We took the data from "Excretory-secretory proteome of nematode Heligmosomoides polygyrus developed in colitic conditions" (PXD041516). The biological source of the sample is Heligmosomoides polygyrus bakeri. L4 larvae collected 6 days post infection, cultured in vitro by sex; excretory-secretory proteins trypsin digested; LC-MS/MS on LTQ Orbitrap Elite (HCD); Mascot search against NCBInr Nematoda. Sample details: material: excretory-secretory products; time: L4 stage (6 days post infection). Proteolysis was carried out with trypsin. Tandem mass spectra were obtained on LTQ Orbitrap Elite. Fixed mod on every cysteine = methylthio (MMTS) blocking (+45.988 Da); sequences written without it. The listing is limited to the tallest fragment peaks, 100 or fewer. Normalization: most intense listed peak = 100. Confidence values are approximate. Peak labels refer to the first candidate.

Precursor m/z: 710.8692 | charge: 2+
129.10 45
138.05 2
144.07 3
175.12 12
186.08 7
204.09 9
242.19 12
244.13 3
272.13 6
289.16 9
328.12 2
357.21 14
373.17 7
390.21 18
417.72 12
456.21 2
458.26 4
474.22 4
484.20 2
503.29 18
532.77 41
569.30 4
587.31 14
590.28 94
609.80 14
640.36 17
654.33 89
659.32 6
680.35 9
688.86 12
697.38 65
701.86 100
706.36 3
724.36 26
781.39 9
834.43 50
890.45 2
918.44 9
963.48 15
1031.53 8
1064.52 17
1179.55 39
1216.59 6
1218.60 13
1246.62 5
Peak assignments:
175.12 → y1
289.16 → y2
390.21 → y3
503.29 → y4
640.36 → y5
697.38 → y6
834.43 → y7
417.72 → y7^2
963.48 → y8
1064.52 → y9
532.77 → y9^2
1179.55 → y10
590.28 → y10^2
654.33 → y11^2
242.19 → b2
357.21 → b3
587.31 → b5
724.36 → b6
781.39 → b7
918.44 → b8
1031.53 → b9
1246.62 → b11
272.13 → y2-NH3
680.35 → y6-NH3
569.30 → b5-H2O
706.36 → b6-H2O
890.45 → a8
701.86 → parent-H2O^2
474.22 → internal KDTE
Assignment: IKDTEHGHLTNR, 0.99
Modifications: none
Precursor mass error: +1.4 ppm
Share of listed intensity explained: 84%
Bond coverage: 11 of 11
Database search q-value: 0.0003
Order not fixed by the main ion series: none